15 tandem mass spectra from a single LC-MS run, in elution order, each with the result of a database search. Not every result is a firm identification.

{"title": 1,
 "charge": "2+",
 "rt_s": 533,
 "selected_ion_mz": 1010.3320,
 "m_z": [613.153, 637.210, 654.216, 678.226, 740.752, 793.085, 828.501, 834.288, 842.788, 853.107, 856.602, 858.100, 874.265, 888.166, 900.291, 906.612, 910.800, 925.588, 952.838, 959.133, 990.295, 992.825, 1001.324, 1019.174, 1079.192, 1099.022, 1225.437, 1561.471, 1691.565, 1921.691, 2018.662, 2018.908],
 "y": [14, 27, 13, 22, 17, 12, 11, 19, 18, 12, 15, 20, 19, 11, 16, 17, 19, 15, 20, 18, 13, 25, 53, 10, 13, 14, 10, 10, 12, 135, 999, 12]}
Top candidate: EAEEGEDDRDS(ph)ANGEDDS (55%)
Peak assignments:
b13-H2O 2+	740.752
b15 2+	842.788
b16 2+	900.291
prec-H2O 2+	1001.324
y14	1561.471

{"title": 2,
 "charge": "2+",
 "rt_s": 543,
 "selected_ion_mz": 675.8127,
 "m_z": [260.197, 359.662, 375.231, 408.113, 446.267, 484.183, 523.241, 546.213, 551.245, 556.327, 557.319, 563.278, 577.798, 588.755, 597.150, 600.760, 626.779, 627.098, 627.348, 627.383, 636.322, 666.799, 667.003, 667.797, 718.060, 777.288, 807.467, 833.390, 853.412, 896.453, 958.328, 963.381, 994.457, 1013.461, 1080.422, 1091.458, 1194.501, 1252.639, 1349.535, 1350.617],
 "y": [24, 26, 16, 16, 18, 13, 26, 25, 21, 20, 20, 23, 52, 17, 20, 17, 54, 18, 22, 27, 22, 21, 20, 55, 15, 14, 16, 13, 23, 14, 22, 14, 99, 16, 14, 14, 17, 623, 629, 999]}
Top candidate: RSASAS(ph)HQADIK (45%); RSAS(ph)ASHQADIK (25%); RS(ph)ASASHQADIK (15%)
Peak assignments for the first candidate:
y2	260.197
y3	375.231
y4	446.267
b10 2+	546.213
y11-H2O 2+	588.755
prec-H2O 2+	666.799
y11	1194.501
prec	1350.617

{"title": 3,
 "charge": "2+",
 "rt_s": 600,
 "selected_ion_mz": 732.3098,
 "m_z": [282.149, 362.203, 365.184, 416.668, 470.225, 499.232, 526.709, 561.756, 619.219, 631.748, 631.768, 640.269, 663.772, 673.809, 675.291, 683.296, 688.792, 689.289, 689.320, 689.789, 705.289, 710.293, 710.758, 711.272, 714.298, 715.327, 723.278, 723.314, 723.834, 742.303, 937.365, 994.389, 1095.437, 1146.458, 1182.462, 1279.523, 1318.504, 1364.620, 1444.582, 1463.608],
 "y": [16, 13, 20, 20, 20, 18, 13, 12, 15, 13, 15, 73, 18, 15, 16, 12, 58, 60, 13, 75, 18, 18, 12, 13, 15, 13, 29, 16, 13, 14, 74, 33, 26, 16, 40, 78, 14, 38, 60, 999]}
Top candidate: SPPSTGSTY(ph)GSSQK (85%); SPPSTGSTYGS(ph)SQK (10%)
Modifications: phosphorylation on Y9 | Monoisotopic mass: 1462.5977 Da | Precursor mass error: +5.0 ppm
Peak assignments for the first candidate:
y3	362.203
y7-H2O 2+	416.668
b5	470.225
y12-NH3 2+	631.748
y12 2+	640.269
y13 2+	688.792
y13 2+ iso1	689.289
y13 2+ iso2	689.789
b8	715.327
y8	937.365
y9	994.389
y10	1095.437
y11	1182.462
y12	1279.523
prec	1463.608

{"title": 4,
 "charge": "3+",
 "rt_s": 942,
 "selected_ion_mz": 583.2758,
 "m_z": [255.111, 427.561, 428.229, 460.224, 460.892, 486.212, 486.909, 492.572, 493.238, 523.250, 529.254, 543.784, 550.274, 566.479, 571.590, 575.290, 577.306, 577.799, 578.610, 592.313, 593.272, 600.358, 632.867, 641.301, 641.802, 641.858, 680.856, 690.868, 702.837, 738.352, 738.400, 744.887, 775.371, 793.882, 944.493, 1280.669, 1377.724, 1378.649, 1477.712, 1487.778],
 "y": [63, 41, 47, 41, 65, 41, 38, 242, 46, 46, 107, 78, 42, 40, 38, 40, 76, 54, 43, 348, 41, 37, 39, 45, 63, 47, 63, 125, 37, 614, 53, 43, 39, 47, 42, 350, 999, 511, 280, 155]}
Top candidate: GSQPPPAAESQS(ph)SLRR (35%); GSQPPPAAESQSS(ph)LRR (35%); GSQPPPAAES(ph)QSSLRR (15%)
Peak assignments for the first candidate:
b3-H2O	255.111
y13 3+	492.572
y10-H3PO4 2+	543.784
y11-H3PO4 2+	592.313
y5-H3PO4	600.358
y11 2+	641.301
y11 2+ iso1	641.802
y13 2+	738.352
y14-NH3 2+	793.882
y8-H3PO4	944.493
y12-H3PO4	1280.669
y13-H3PO4	1377.724
y12	1378.649

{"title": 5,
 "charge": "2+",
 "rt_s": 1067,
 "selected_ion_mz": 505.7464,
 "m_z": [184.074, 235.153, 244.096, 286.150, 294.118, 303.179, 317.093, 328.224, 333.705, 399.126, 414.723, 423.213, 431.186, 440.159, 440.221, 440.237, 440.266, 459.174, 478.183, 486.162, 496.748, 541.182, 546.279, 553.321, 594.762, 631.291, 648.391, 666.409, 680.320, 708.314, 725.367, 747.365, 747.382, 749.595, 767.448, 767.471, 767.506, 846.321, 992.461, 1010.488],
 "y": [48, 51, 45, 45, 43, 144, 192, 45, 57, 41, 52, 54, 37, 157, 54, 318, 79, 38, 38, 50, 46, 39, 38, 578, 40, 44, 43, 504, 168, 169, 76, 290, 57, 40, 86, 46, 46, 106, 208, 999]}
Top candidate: Y(ph)TILHQR (99%)
Modifications: phosphorylation on Y1 | Monoisotopic mass: 1009.4746 Da | Precursor mass error: +3.6 ppm
Peak assignments:
y2-NH3	286.150
y2	303.179
a2	317.093
int(TIL)	328.224
y5 2+	333.705
y3-NH3	423.213
b3-H2O	440.159
y3	440.237
prec-H2O 2+	496.748
y4	553.321
y5	666.409
a5	680.320
b5	708.314
y6	767.448
prec	1010.488

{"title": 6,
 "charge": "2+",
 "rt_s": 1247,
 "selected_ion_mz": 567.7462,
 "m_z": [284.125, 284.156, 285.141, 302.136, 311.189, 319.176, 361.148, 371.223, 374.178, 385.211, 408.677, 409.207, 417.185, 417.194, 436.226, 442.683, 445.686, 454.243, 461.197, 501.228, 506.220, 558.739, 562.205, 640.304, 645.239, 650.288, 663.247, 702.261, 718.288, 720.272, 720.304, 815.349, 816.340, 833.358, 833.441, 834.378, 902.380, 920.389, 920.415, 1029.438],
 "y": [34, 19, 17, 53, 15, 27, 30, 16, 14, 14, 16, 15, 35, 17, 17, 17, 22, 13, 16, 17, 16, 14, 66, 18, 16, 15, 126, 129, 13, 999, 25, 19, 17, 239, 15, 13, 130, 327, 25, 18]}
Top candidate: DVSLGTY(ph)GSR (99%)
Modifications: phosphorylation on Y7 | Monoisotopic mass: 1133.4754 Da | Precursor mass error: +2.1 ppm
Peak assignments:
b3-H2O	284.125
b3	302.136
y3	319.176
y7 2+	417.185
y9-H2O 2+	501.228
prec-H2O 2+	558.739
y4	562.205
y5-H2O	645.239
y5	663.247
y6-H2O	702.261
y6	720.272
y7-H2O	815.349
y7-NH3	816.340
y7	833.358
y8-H2O	902.380
y8	920.389

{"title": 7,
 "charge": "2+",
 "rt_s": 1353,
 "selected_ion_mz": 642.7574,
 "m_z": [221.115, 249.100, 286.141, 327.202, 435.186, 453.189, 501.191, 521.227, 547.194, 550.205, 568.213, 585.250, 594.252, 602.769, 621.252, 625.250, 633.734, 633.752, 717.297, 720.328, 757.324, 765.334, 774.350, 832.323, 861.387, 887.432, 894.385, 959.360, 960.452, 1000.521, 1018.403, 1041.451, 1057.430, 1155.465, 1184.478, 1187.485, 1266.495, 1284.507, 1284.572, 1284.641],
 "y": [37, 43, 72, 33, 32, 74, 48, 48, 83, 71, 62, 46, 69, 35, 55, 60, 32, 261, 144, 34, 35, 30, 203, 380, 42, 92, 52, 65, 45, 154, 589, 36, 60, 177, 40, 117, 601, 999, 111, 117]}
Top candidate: EHWDAVY(ph)ER (99%)
Modifications: phosphorylation on Y7 | Monoisotopic mass: 1283.4972 Da | Precursor mass error: +2.4 ppm
Peak assignments:
b2-H2O	249.100
int(DAV)	286.141
b3	453.189
y7-NH3 2+	501.191
y3	547.194
b4-H2O	550.205
b4	568.213
prec-H2O 2+	633.752
y5	717.297
y6	832.323
y7	1018.403
y8	1155.465
prec	1284.507

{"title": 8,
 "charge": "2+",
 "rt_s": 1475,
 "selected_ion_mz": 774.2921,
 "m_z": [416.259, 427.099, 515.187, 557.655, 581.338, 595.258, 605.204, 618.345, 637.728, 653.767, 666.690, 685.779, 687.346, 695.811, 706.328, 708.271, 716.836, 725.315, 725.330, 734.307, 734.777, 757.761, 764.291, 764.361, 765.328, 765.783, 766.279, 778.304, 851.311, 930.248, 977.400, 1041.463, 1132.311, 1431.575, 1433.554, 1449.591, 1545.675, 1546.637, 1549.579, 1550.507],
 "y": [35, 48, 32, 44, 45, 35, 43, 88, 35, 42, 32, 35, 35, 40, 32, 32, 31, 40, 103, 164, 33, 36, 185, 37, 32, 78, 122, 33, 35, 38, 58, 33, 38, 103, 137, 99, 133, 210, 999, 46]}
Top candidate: DY(ph)GRY(ph)DMAQLR (90%)
Modifications: phosphorylation on Y2 and phosphorylation on Y5 | Monoisotopic mass: 1546.5677 Da | Precursor mass error: +1.3 ppm
Peak assignments:
y3	416.259
b8-H2O 2+	557.655
y9 2+	595.258
y5	618.345
prec-NH3 2+	765.783
prec-NH3 2+ iso1	766.279
b6	930.248
b8	1132.311

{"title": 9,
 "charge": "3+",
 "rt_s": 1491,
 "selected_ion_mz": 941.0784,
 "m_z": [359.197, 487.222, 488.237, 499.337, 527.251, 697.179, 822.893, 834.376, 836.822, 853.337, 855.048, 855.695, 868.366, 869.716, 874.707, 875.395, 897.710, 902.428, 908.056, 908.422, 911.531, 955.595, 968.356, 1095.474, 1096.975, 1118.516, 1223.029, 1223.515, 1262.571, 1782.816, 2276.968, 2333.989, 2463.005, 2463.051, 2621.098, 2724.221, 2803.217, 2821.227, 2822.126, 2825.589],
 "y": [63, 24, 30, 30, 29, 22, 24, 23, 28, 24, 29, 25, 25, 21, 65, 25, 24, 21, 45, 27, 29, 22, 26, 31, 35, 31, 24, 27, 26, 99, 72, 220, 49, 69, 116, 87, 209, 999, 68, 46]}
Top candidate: unidentified

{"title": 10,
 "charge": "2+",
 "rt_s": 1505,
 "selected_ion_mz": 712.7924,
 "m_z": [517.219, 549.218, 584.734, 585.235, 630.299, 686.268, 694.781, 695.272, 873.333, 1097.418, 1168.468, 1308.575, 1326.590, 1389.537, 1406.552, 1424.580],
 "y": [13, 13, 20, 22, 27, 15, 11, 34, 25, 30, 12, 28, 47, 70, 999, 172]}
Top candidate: QQASHY(ph)LY(ph)VR (90%)
Modifications: phosphorylation on Y6 and phosphorylation on Y8 | Monoisotopic mass: 1423.5687 Da | Precursor mass error: +1.1 ppm
Peak assignments:
y3	517.219
y7 2+	549.218
y8 2+	584.734
y8 2+ iso1	585.235
y4	630.299
y5	873.333
y7	1097.418
y8	1168.468
prec	1424.580

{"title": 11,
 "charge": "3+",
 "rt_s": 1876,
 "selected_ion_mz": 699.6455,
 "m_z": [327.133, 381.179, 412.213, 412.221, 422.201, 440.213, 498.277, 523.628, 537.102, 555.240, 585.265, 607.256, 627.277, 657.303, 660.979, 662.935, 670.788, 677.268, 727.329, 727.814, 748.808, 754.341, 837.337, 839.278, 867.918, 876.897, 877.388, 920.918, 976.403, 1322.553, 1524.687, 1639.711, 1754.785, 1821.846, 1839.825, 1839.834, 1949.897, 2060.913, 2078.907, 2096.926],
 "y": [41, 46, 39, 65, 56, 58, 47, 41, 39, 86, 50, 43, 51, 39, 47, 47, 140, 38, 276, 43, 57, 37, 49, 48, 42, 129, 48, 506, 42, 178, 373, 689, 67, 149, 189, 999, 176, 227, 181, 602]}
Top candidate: EQSLDALQTHY(ph)DELQAR (90%)
Modifications: phosphorylation on Y11 | Monoisotopic mass: 2095.9212 Da | Precursor mass error: -3.1 ppm
Peak assignments:
b3-H2O	327.133
b4-H2O	440.213
b5-H2O	555.240
y10 2+	670.788
y11 2+	727.329
y12-NH3 2+	754.341
y14 2+	876.897
y10-H2O	1322.553
y12	1524.687
y13	1639.711
y15	1839.825
y16-H2O	1949.897
prec	2096.926

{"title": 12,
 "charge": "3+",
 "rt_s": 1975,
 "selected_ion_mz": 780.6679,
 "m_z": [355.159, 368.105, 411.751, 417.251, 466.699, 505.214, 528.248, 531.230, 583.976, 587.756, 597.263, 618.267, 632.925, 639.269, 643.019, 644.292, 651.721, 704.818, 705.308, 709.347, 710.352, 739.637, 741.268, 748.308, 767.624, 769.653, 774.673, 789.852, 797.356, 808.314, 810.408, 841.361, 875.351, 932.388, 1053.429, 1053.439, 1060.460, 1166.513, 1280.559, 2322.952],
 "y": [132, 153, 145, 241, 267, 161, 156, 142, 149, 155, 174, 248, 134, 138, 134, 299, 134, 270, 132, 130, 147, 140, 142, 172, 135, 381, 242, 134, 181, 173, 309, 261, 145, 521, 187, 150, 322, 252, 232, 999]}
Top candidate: LHDETLTY(ph)LNQGQSY(ph)EIR (80%); LHDETLTY(ph)LNQGQS(ph)YEIR (15%)
Peak assignments for the first candidate:
y3	417.251
y7 2+	466.699
y9 2+	587.756
y10 2+	644.292
b11 2+	704.818
b6	709.347
prec-H2O 3+	774.673
b13 2+	797.356
b7	810.408
y6	875.351
y7	932.388
b8	1053.429
y8	1060.460
b9	1166.513
b10	1280.559

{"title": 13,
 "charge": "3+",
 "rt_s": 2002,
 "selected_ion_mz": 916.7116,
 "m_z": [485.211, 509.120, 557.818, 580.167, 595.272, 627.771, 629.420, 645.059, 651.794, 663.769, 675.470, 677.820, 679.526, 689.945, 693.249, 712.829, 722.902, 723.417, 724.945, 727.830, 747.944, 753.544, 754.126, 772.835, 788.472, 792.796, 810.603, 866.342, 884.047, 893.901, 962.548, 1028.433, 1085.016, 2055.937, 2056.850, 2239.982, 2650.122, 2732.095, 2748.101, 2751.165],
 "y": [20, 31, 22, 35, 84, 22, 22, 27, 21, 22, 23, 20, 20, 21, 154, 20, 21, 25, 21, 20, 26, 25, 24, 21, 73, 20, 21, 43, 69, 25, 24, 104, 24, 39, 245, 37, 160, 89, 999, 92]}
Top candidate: S(ph)PDEALPGGLSGC(cam)SSGSGHS(ph)PYALER (40%); S(ph)PDEALPGGLSGC(cam)SSGSGHSPY(ph)ALER (10%)
Peak assignments for the first candidate:
b5	580.167
b6-H3PO4	595.272
b6	693.249
y16 2+	866.342
prec-H3PO4 3+	884.047
y20 2+	1028.433
y22	2239.982
prec	2748.101

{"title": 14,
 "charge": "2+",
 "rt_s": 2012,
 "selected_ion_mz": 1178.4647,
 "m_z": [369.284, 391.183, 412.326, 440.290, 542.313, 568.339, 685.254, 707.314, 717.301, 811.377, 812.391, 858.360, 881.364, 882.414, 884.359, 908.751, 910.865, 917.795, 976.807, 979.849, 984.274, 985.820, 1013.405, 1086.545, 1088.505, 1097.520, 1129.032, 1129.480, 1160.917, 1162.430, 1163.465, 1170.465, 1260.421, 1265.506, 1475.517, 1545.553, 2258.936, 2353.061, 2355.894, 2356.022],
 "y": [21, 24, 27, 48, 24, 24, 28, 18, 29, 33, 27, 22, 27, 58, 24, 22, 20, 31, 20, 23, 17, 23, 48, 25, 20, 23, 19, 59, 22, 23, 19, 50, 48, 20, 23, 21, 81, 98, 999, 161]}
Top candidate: AALLAQY(ph)ADVT(ph)DEEDEADEK (90%)
Modifications: phosphorylation on Y7 and phosphorylation on T11 | Monoisotopic mass: 2354.9080 Da | Precursor mass error: +2.9 ppm
Peak assignments:
y3	391.183
b5	440.290
b7	811.377
b8	882.414
y16-NH3 2+	985.820
prec-H3PO4 2+	1129.480
y10-H3PO4	1162.430
y10	1260.421
y13	1545.553

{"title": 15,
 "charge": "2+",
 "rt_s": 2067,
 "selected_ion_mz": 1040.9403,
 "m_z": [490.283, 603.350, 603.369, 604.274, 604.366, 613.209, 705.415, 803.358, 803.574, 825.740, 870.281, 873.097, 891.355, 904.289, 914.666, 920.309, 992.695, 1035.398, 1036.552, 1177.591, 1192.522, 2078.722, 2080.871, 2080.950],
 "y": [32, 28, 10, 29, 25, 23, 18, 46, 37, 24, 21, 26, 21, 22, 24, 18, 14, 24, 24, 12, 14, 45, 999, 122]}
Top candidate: LDC(cam)SQGY(ph)TEENTIFAPR (85%)
Modifications: carbamidomethylation on C3 and phosphorylation on Y7 | Monoisotopic mass: 2079.8609 Da | Precursor mass error: +2.5 ppm
Peak assignments:
y4	490.283
y5	603.369
y13 2+	803.358
b7	904.289
y10	1177.591

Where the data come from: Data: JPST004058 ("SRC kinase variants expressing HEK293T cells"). The origin of the sample is Homo sapiens. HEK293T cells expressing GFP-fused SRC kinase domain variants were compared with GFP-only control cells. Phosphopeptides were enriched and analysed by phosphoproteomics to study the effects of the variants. Protein digestion was performed with trypsin.